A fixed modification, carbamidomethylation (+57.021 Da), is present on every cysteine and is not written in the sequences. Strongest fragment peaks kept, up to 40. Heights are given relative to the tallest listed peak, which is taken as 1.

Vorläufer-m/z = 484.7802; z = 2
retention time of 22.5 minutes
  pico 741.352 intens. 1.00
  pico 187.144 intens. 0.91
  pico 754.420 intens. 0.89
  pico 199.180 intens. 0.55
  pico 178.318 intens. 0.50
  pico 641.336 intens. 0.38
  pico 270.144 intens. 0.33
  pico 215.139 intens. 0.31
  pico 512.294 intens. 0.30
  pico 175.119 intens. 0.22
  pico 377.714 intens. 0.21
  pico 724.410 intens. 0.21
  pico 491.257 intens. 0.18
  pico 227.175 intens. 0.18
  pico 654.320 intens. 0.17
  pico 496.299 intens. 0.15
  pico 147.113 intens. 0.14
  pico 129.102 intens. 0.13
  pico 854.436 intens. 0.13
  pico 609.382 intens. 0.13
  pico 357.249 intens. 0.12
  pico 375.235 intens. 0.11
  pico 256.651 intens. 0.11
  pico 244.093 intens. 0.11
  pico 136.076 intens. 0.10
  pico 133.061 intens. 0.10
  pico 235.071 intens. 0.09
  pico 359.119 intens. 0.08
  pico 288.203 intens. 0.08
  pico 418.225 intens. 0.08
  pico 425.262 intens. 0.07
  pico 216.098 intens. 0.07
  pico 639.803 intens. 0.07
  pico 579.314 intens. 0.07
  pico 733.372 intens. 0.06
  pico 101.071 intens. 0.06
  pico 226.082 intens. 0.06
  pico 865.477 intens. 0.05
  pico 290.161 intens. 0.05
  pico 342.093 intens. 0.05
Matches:
1. TILEHSLR, probability 99%
Mods: none | Explained intensity: 49% | Observed mass: 967.546 Da
Identified fragments: 175.12 (y1), 187.14 (a2), 199.18 (internal-IL-CO), 215.14 (b2), 227.18 (internal-IL), 256.65 (y4(2+)), 288.20 (y2), 375.24 (y3), 377.71 (y6(2+)), 512.29 (y4), 641.34 (y5), 754.42 (y6)
Likely co-fragmented peptide: DQDLAHLR, 2+, precursor 484.25. Ions: 244.09 (b2), 359.12 (b3), 425.26 (y3), 496.30 (y4), 609.38 (y5), 724.41 (y6)

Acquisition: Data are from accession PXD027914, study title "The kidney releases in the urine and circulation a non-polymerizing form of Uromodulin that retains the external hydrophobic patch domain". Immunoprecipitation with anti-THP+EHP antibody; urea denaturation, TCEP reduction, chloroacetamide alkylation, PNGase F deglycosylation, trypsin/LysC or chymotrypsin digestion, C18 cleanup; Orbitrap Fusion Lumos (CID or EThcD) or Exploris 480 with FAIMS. The protein sample was treated with trypsin for digestion. For these spectra the fragmentation method was HCD.